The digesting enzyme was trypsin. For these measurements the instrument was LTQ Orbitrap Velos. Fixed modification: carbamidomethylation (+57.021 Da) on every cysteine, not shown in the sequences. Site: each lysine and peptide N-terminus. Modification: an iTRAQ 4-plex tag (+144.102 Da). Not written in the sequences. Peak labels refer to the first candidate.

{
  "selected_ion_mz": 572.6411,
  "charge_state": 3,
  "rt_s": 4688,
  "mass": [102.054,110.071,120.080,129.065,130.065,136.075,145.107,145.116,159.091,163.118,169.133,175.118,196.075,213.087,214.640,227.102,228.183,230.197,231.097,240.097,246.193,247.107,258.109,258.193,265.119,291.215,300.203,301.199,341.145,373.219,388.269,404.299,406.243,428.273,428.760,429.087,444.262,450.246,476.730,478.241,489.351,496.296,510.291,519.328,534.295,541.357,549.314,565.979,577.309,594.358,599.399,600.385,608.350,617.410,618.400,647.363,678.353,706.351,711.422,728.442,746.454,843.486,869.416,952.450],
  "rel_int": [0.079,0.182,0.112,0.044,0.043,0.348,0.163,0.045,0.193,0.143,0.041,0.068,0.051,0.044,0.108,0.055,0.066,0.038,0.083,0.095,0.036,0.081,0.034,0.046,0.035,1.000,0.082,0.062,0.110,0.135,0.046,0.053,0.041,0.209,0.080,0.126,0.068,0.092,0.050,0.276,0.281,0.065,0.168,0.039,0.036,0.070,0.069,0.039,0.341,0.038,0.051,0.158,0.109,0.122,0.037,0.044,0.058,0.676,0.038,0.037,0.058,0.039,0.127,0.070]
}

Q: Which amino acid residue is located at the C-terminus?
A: K, lysine.

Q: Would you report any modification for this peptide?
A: None to report.

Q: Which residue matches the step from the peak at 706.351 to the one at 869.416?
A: The gap comes to 163.065. The residue that fits is tyrosine (Y), residue mass 163.063.

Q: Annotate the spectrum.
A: y1 = 291.215, y3 = 489.351, y4 = 617.410, y5 = 746.454, b3 = 478.241, b4 = 577.309, b5 = 706.351, b6 = 869.416, y4-H2O = 599.399, y4-NH3 = 600.385, y5-H2O = 728.442, b7-H2O = 952.450, a3 = 450.246, a4 = 549.314, a5 = 678.353, int TE-H2O = 213.087, int TE = 231.097, int EQ-H2O = 240.097, int YT-H2O = 247.107, int EQ = 258.109, int YT = 265.119, imm E = 102.054, imm F = 120.080, imm Y = 136.075

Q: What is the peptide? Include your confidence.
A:
- EGFVEYTEQVVK	99%

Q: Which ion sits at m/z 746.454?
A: The ion y5 accounts for m/z 746.454: the last 5 residues (EQVVK), charge 1+.

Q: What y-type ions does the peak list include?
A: y1, y3, y4 and y5.